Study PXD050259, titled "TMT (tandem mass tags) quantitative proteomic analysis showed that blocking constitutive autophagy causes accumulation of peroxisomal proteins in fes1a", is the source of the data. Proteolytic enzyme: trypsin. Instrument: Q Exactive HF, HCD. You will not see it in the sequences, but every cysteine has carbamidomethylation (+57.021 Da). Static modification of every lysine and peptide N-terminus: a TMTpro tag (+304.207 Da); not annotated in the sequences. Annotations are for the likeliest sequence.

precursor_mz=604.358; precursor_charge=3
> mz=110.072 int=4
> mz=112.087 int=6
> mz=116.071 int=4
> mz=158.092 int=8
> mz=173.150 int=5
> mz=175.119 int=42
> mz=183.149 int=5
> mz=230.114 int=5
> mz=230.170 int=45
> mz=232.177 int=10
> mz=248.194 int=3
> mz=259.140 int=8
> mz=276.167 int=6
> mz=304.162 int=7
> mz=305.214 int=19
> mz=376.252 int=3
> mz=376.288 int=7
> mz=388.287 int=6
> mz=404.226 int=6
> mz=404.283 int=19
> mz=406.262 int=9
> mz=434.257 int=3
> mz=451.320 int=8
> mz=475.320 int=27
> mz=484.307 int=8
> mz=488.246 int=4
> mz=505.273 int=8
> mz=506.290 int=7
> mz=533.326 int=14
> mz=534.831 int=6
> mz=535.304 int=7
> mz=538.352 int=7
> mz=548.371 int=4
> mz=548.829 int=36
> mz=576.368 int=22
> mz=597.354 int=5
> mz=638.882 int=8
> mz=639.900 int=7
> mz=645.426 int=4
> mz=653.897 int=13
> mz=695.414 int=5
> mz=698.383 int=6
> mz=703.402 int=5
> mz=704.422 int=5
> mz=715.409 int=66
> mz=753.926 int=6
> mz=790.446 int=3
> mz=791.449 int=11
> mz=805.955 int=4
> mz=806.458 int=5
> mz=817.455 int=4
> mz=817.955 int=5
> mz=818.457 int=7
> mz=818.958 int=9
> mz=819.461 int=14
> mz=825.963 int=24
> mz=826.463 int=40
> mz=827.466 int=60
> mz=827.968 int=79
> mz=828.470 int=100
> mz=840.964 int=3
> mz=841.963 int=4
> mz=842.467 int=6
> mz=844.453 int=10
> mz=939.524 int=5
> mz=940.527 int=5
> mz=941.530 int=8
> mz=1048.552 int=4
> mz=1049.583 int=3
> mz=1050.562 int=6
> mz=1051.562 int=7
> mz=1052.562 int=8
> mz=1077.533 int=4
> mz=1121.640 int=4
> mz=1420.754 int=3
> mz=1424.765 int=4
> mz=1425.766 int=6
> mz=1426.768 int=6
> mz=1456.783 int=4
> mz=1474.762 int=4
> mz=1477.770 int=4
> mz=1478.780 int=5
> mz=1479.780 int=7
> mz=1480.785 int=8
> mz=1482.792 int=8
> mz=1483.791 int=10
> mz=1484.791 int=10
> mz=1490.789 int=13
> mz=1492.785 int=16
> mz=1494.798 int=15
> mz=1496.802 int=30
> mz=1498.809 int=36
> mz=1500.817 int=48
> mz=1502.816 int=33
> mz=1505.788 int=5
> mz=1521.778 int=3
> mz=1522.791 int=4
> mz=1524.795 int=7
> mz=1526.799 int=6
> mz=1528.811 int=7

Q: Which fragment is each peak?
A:
175.119 y1 +R
276.167 y2 +T
404.226 y3 +Q
505.273 y4 +T
715.409 y6 +PI
844.453 y7 +E
638.882 y8 2+ +K
703.402 y9 2+ +E
406.262 b1 +T
535.304 b2 +E
484.307 b3 2+ +K
548.829 b4 2+ +E
597.354 b5 2+ +P
653.897 b6 2+ +I
704.422 b7 2+ +T
158.092 y1-NH3
259.140 y2-NH3
488.246 y4-NH3
698.383 y6-NH3
695.414 b7-H2O 2+
112.087 R-NH3 immonium
305.214 whole tag

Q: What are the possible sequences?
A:
#1 TEKEPITQTR | 0.99

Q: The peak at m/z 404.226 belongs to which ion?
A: m/z: 404.226 | Ion: y3 | Description: the last 3 residues (QTR), charge 1+